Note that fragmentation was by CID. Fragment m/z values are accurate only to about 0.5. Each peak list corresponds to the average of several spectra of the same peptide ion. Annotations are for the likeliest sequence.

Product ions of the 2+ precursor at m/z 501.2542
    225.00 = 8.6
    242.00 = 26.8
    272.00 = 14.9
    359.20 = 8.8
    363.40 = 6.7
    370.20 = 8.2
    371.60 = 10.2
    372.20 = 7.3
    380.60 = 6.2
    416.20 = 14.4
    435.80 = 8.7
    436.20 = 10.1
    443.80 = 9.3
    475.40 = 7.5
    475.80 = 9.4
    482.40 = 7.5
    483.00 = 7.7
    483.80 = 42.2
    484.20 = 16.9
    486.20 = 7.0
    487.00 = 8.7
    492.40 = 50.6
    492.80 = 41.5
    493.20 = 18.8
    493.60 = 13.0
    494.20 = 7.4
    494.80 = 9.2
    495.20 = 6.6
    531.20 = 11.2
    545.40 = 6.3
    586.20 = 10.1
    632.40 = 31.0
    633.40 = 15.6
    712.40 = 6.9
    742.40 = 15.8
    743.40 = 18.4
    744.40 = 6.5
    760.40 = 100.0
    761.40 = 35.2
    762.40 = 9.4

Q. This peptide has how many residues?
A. It has 9 residues.

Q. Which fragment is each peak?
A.
m/z 272.00: y2
m/z 359.20: y3
m/z 416.20: y4
m/z 531.20: y5
m/z 632.40: y6
m/z 760.40: y7
m/z 380.60: y7++
m/z 242.00: b2
m/z 370.20: b3
m/z 586.20: b5
m/z 742.40: y7-H2O
m/z 225.00: b2-NH3
m/z 712.40: b7-H2O
m/z 492.40: precursor-H2O++
m/z 633.40: y6 iso1
m/z 761.40: y7 iso1

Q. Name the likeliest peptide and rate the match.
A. LQQTDGSPR, 99%

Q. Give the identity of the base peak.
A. m/z 760.40, ion y7, the last 7 residues (QTDGSPR), charge 1+.

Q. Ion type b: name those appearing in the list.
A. b2, b3 and b5.